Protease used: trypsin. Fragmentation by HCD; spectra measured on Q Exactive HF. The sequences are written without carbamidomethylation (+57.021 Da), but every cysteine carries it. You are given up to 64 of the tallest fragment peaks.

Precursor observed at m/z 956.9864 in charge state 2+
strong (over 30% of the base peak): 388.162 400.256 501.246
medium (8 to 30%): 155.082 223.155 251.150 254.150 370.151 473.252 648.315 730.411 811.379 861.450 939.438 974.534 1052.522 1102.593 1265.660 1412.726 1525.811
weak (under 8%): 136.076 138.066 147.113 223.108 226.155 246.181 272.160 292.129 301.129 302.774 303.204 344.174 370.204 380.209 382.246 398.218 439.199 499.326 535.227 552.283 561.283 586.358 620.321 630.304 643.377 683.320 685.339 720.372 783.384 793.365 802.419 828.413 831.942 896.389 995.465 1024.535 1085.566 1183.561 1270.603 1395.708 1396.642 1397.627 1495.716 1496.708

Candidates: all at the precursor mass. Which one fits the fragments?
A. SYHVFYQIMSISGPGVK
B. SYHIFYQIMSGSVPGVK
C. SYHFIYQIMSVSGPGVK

It is B, SYHIFYQIMSGSVPGVK. Matching b and y ions: 8 for A, 23 for B and 21 for C.

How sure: 99%
Peak labels: immonium Y 136.076, y1 147.113, int PG 155.082, a2 223.108, int HI-CO 223.155, y2 246.181, int HI 251.150, int VPG 254.150, int YQ 292.129, int YH 301.129, y3 303.204, b3-H2O 370.151, y4-H2O 382.246, b3 388.162, int HIF 398.218, y4 400.256, int FYQ 439.199, a4 473.252, y5 499.326, b4 501.246, int IFYQ 552.283, int YHIF 561.283, y6 586.358, a5 620.321, b5-H2O 630.304, y7 643.377, b5 648.315, y8 730.411, a6 783.384, b6-H2O 793.365, b6 811.379, y15++ 831.942, y9 861.450, b7 939.438, y10 974.534, b8 1052.522, y11-NH3 1085.566, y11 1102.593, b9 1183.561, y12 1265.660, b10 1270.603, y13-NH3 1395.708, b12-H2O 1396.642, b12-NH3 1397.627, y13 1412.726, b13-H2O 1495.716, b13-H2O isotope 1496.708, y14 1525.811